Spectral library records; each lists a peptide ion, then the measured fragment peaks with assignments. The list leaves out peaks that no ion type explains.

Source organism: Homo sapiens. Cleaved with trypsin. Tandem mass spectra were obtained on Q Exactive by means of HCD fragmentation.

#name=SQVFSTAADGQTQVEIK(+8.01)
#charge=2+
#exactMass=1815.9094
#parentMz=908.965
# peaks
- 120.081|0.06 F immonium
- 155.128|0.09 y1+
- 216.099|1.00 b2+
- 247.144|0.09 internal-VF
- 268.211|0.11 y2+
- 315.166|0.48 b3+
- 397.254|0.07 y3+
- 462.235|0.07 b4+
- 1025.523|0.18 y9+
- 1096.562|0.20 y10+
- 1167.601|0.19 y11+
- 1268.646|0.10 y12+
- 1355.669|0.18 y13+
- 1502.736|0.11 y14+
- 1503.738|0.14 y14+ iso1
ID confidence: 99%

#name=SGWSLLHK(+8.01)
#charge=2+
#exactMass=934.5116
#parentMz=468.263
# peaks
- 110.072|0.38 H immonium
- 117.066|0.14 a2+
- 137.115|0.11 y1-H2O+
- 145.061|0.10 b2+
- 155.127|0.22 y1+
- 159.092|1.00 W immonium
- 173.129|0.05 internal-SL-CO
- 201.124|0.04 internal-SL
- 216.113|0.06 internal-GW-CO
- 244.109|0.08 internal-GW
- 251.151|0.08 internal-LH
- 274.176|0.18 y2-H2O+
- 292.186|0.32 y2+
- 331.140|0.08 b3+
- 387.724|0.14 y6-NH3++
- 396.237|0.05 y6++
- 405.271|0.10 y3+
- 424.747|0.06 y7++
- 451.269|0.11 internal-SLLH
- 518.354|0.08 y4+
- 587.377|0.05 y5-H2O+
- 605.387|0.53 y5+
- 791.464|0.10 y6+
- 848.482|0.07 y7+
ID confidence: 99%

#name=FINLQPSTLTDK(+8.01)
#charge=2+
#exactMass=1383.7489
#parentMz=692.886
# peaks
- 101.072|0.08 Q immonium
- 120.081|0.62 F immonium
- 137.117|0.04 y1-H2O+
- 155.128|0.05 y1+
- 200.140|0.17 internal-IN-CO
- 214.157|0.04 internal-LQ-CO
- 228.135|0.19 internal-IN
- 233.166|0.70 a2+
- 242.150|0.06 internal-LQ
- 261.161|0.30 b2+
- 268.131|0.04 internal-PST-H2O
- 270.154|0.04 y2+
- 286.141|0.05 internal-PST
- 341.219|0.04 internal-INL
- 356.194|0.10 internal-NLQ
- 371.198|0.08 y3+
- 375.204|0.47 b3+
- 399.225|0.04 internal-PSTL
- 460.292|0.06 a4+
- 484.285|0.06 y4+
- 488.288|0.08 b4+
- 585.334|0.04 y5+
- 615.299|0.10 internal-PSTLTD
- 672.367|0.06 y6+
- 751.409|0.09 y7-H2O+
- 769.420|1.00 y7+
- 879.472|0.07 y8-H2O+
- 880.456|0.24 y8-NH3+
- 1010.565|0.12 y9+
- 1124.611|0.23 y10+
ID confidence: 99%

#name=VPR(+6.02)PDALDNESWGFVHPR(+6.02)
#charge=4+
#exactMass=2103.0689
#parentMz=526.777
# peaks
- 102.056|0.15 E immonium
- 110.072|0.30 H immonium
- 120.081|0.56 F immonium
- 159.092|0.70 W immonium
- 169.134|0.10 a2+
- 181.140|0.19 y1+
- 260.181|0.12 y2-H2O+
- 278.193|0.61 y2+
- 415.254|0.37 y3+
- 437.217|0.12 y15++++
- 444.235|0.14 y7-NH3++
- 496.269|0.13 y8++
- 514.321|0.31 y4+
- 543.298|0.10 internal-PR(+6.02)PDA
- 552.277|0.11 y9-NH3++
- 571.329|0.36 b5+
- 642.368|0.60 b6+
- 656.386|0.12 internal-PR(+6.02)PDAL
- 661.388|0.27 y5+
- 718.411|1.00 y6+
- 755.457|0.13 b7+
- 904.485|0.25 y7+
- 991.521|0.14 y8+
ID confidence: 99%